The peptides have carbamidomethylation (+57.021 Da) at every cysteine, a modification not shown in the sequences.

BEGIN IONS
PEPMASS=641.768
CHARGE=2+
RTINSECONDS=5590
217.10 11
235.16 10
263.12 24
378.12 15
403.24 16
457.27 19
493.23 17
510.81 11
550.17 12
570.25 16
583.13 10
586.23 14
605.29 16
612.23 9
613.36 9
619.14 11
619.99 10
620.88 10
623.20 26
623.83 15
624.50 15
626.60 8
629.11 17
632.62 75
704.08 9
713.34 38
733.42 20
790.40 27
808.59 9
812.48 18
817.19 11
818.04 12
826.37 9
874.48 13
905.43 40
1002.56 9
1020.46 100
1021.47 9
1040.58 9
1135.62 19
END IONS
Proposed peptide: FDDN(+0.98)GFEFYK (confidence 99%)
Intensity explained: 56%
Bonds covered: 7 of 9
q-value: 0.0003
Source protein: Uncharacterized protein SAV1921 (SAV1921, Q99SW6)
Position in protein: 173-182
Species: Staphylococcus aureus
Measured neutral mass: 1281.521 Da
Residues whose order the peaks leave open: F8-K10
Interpreted peaks: y3 457.27, y4 586.23, y5 733.42, y6 790.40, y7 905.43, y8 1020.46, y8^2 510.81, y9 1135.62, b2 263.12, b3 378.12, b4 493.23, b5 550.17, b7 826.37, a2 235.16, parent-H2O^2 632.62, y8 iso1 1021.47

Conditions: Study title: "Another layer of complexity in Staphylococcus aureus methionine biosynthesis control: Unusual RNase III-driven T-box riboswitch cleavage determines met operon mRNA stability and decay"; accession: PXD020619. The sample originates from Staphylococcus aureus subsp. aureus str. Newman. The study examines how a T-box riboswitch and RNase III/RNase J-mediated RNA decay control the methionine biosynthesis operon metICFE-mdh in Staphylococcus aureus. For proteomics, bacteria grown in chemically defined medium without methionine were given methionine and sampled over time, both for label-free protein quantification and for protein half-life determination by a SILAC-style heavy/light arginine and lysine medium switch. The sample: strain: Newman; material: cells; medium: chemically defined medium without methionine; treatment: methionine addition after methionine deprivation; dose: 10 mM methionine; time: 240 min after methionine addition; method: Orbitrap Elite, label-free. Enzymatic digestion was performed using trypsin. Dissociation method: CID. Fragment masses are of low resolution, good to about 0.5 m/z.